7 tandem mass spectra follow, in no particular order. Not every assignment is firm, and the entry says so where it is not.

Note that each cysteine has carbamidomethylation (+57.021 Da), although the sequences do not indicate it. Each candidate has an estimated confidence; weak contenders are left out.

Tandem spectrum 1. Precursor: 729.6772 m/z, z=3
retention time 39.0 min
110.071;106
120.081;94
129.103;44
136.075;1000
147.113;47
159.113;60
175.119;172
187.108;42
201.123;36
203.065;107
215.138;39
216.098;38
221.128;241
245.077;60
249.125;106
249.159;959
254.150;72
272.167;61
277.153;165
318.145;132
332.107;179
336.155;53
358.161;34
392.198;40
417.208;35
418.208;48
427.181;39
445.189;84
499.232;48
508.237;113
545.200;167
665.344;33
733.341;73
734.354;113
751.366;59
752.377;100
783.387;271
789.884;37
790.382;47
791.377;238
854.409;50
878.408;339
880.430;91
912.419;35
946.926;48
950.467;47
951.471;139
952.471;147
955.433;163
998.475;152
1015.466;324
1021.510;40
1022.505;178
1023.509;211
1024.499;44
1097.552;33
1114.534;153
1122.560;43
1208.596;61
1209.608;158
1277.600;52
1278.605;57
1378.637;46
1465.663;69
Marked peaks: y1 +R at 175.119 | y6 at 734.354 | y7 +G at 791.377 | y8 +S at 878.408 | y9 +H at 1015.466 | y9 2+ at 508.237 | y10 +V at 1114.534 | y11 +Y at 1277.600 | y12 +T at 1378.637 | y13 +S at 1465.663 | y13 2+ at 733.341 | y14 2+ +L at 789.884 | y15 2+ +E at 854.409 | y17 2+ +SD at 955.433 | b2 +YI at 277.153 | y9-H2O 2+ at 499.232 | y17-NH3 2+ at 946.926 | a2 at 249.159 | internal-IS at 201.123 | internal-SD at 203.065 | internal-DE at 245.077 | internal-SDE at 332.107 | internal-DEL at 358.161 | internal-ISDE at 445.189 | imm H at 110.071 | imm Y at 136.075 | y14 2+ M+1 at 790.382 | y11 M+1 at 1278.605
Candidate peptides:
1. YISDELSTYVHSGPGNQYR at M+1: near certain
Molecular formula: C96H140N26O33 | Monoisotopic mass: 2185.0076 Da | Bond coverage: 12 of 18

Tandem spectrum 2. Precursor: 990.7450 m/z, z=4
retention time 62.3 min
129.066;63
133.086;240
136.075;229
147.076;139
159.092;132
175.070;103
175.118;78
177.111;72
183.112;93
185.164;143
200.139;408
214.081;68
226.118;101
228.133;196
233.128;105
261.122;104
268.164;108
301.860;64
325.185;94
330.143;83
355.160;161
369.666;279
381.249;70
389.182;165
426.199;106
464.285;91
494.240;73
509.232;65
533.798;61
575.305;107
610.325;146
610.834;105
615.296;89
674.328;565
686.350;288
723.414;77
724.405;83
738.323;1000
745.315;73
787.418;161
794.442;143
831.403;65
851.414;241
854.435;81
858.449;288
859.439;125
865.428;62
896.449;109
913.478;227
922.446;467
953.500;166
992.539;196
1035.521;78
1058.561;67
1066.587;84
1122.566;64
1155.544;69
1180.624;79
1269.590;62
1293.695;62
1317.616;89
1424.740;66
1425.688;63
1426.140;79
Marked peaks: y1 +R at 175.118 | y6 at 738.323 | y6 2+ at 369.666 | y7 +L at 851.414 | y8 +A at 922.446 | y9 +I at 1035.521 | y10 +S at 1122.566 | y22 2+ at 1155.544 | b2 +NL at 228.133 | b3 +P at 325.185 | b9 at 913.478 | b12 +PAV at 1180.624 | b13 +I at 1293.695 | b9-NH3 at 896.449 | b10-H2O at 992.539 | a2 at 200.139 | internal-SS-CO at 147.076 | internal-SS at 175.070 | internal-PQ at 226.118 | internal-GPL at 268.164 | internal-PQE at 355.160 | internal-PAVI at 381.249 | internal-PQEA at 426.199 | imm Y at 136.075
Candidate peptides:
1. NLPSYGPLAPAVITAANPQEATAM(ox)LADGSSIALPM(diox)ATMR: long shot
2. NLPSYGPLAPAVITAANPQEATAM(ox)LADGSSIALPMATM(diox)R: long shot
Positional isomers that this scan does not fully resolve.

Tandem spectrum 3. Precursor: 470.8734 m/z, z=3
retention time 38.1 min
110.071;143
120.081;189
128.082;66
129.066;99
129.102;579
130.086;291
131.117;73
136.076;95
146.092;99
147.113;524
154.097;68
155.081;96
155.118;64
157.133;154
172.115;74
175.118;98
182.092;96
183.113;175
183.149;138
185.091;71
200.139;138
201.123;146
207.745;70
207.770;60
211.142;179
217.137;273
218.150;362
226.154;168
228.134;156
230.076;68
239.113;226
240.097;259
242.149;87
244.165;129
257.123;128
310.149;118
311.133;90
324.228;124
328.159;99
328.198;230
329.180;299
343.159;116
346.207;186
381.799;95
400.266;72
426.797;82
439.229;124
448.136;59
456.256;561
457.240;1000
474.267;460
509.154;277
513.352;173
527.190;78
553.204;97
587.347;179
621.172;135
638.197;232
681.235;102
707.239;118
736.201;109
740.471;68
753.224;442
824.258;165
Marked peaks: y1 +K at 147.113 | y2 +A at 218.150 | y3 +Q at 346.207 | y4 +Q at 474.267 | y5 +L at 587.347 | b2 +LN at 228.134 | b3 +D at 343.159 | b5 +LE(fe) at 638.197 | b6 +D at 753.224 | b7 +A at 824.258 | y1-H2O at 129.102 | y1-NH3 at 130.086 | y2-NH3 at 201.123 | y3-H2O at 328.198 | y3-NH3 at 329.180 | y4-H2O at 456.256 | y4-NH3 at 457.240 | b5-NH3 at 621.172 | b6-NH3 at 736.201 | a2 at 200.139 | internal-ND at 230.076 | internal-LQ at 242.149 | internal-QQ at 257.123 | internal-QQA at 328.159
Candidate peptides:
1. LNDLEDALQQAK with an iron(III) ion in place of three protons (+52.911 Da) (unlocalised): very likely

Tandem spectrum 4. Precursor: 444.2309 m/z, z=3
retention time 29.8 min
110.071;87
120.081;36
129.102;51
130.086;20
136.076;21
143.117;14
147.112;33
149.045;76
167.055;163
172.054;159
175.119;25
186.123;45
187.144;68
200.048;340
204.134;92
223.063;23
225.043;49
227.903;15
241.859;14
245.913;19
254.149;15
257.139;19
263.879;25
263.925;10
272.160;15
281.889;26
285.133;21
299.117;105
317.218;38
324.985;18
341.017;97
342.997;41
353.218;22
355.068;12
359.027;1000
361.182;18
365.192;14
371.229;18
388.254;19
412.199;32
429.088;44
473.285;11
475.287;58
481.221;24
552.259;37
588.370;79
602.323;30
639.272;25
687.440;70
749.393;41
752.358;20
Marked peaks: y1 +R at 175.119 | y3 +EG at 361.182 | y5 +YD at 639.272 | y6 +L at 752.358 | a2 at 187.144 | imm H at 110.071 | imm Y at 136.076
Candidate peptides:
1. TILNHLYDEGR: toss-up

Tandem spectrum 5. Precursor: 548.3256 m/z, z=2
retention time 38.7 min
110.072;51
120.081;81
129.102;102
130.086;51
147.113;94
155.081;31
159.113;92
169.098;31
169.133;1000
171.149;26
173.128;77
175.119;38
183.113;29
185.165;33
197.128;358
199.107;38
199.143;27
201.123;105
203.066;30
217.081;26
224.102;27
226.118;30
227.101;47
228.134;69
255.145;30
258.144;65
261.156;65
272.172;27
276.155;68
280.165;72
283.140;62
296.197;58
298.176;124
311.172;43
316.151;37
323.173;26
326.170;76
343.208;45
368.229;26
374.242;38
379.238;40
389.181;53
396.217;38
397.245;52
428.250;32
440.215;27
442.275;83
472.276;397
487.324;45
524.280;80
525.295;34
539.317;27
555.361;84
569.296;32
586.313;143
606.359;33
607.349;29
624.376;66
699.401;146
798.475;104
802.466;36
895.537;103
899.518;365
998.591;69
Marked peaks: y1 +K at 147.113 | y2 +E at 276.155 | y4 +PV at 472.276 | y5 +N at 586.313 | y6 +I at 699.401 | y7 +V at 798.475 | y8 +T at 899.518 | y9 +V at 998.591 | b2 +PV at 197.128 | b3 +T at 298.176 | b4 +V at 397.245 | b6 +IN at 624.376 | y1-H2O at 129.102 | y1-NH3 at 130.086 | y2-H2O at 258.144 | y5-NH3 at 569.296 | b3-H2O at 280.165 | b4-H2O at 379.238 | b6-H2O at 606.359 | b6-NH3 at 607.349 | a2 at 169.133 | prec-H2O 2+ at 539.317 | internal-VT-CO at 173.128 | internal-VT-H2O at 183.113 | internal-VT at 201.123 | internal-IN at 228.134 | internal-NPV at 311.172 | internal-PVE at 326.170 | internal-TVIN at 428.250 | internal-NPVE at 440.215
Candidate peptides:
1. PVTVINPVEK: near certain
Molecular formula: C50H86N12O15 | Monoisotopic mass: 1094.6336 Da | Mass error: +2.8 ppm | Bond coverage: 8 of 9 | Cleavage: one end was not made by the enzyme

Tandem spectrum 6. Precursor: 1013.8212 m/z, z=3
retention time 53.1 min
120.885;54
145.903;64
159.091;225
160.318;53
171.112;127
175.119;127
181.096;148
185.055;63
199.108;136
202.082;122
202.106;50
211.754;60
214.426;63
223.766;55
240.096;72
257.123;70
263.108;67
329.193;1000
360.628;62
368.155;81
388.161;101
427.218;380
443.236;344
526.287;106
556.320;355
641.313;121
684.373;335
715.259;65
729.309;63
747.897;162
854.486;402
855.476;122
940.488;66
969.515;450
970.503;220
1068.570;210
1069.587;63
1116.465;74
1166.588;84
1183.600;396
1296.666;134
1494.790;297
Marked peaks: y1 +R at 175.119 | y3 +PG at 329.193 | y4 +N at 443.236 | y5 +L at 556.320 | y6 +Q at 684.373 | y8 +GL at 854.486 | y9 +D at 969.515 | y10 +V at 1068.570 | y11 +D at 1183.600 | y14 +PTL at 1494.790 | y14 2+ at 747.897 | b2 +SN at 202.082 | b3 +W at 388.161 | b9 at 1116.465 | y10-NH3 2+ at 526.287 | y11-NH3 at 1166.588 | b2-NH3 at 185.055 | b6-NH3 at 715.259 | internal-GL at 171.112 | internal-PT-H2O at 181.096 | internal-PT at 199.108 | internal-QQ at 257.123 | internal-PTLD at 427.218 | internal-PTLDVD at 641.313 | imm W at 159.091
Candidate peptides:
1. SNWSEQQQQVDSGAPTLDVDGLQLNPGR: very likely
Molecular formula: C127H199N39O48 | Monoisotopic mass: 3038.4330 Da | Mass error: +2.9 ppm | Bond coverage: 13 of 27

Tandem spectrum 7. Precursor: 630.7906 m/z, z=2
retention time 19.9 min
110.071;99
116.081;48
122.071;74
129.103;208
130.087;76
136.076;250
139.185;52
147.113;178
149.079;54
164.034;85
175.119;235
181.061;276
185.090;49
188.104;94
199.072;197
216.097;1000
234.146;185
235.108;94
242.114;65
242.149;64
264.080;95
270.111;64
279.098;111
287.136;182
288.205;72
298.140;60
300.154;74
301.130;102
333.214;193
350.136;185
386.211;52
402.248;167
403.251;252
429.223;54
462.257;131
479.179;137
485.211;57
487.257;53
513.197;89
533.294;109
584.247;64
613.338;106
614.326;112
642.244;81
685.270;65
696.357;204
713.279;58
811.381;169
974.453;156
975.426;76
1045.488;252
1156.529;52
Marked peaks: y1 +K at 147.113 | y2 +S at 234.146 | y3 +V at 333.214 | y4 +E at 462.257 | y5 +A at 533.294 | y6 +Y at 696.357 | y7 +D at 811.381 | y8 +Y at 974.453 | y9 +A at 1045.488 | b2 +SQ at 216.097 | b3 +A at 287.136 | y1-H2O at 129.103 | y1-NH3 at 130.087 | y10-NH3 at 1156.529 | b2-NH3 at 199.072 | b3-NH3 at 270.111 | a2 at 188.104 | internal-AY at 235.108 | internal-YD at 279.098 | internal-AEV at 300.154 | internal-AYD at 350.136 | internal-DYAE at 479.179 | internal-AYDY at 513.197 | imm Y at 136.076
Candidate peptides:
1. SQAYDYAEVSK: near certain
Molecular formula: C55H81N13O21 | Monoisotopic mass: 1259.5670 Da | Mass error: -0.3 ppm | Bond coverage: 9 of 10 | Cleavage: one end was not made by the enzyme

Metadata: Peptides were generated by digestion with trypsin. Recorded with HCD fragmentation (instrument: Q Exactive).